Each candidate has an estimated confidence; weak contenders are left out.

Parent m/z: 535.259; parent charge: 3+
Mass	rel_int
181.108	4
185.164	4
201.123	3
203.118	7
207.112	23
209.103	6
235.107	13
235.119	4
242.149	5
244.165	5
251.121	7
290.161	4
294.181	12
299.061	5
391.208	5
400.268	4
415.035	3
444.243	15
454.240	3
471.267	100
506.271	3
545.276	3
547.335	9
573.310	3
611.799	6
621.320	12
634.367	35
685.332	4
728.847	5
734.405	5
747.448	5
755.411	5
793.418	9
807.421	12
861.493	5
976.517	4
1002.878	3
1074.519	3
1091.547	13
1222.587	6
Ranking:
1. FSFMDDNISFRPK: high
Formula: C73H106N18O21S
Calculated mass: 1602.7501 Da
Intensity explained: 38%
Protein's organism: Chlorobaculum tepidum
Measured neutral mass: 1602.755 Da
Peak identities: 244.17 [y2]; 400.27 [y3]; 547.34 [y4]; 634.37 [y5]; 747.45 [y6]; 861.49 [y7]; 976.52 [y8]; 1091.55 [y9]; 1222.59 [y10]; 611.80 [y10++]; 685.33 [y11++]; 728.85 [y12++]; 235.11 [b2]; 1074.52 [y9-NH3]; 207.11 [a2]; 391.21 [int. SFR]

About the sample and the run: The biological source of the sample is Chlorobaculum tepidum TLS. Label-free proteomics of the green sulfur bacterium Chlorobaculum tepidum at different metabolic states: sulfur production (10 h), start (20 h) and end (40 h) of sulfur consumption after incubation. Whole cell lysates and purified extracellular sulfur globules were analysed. Recorded for this sample: material: whole cell lysate; time: 20 hours post incubation. The proteins underwent trypsin digestion. Which fragmentation method? HCD.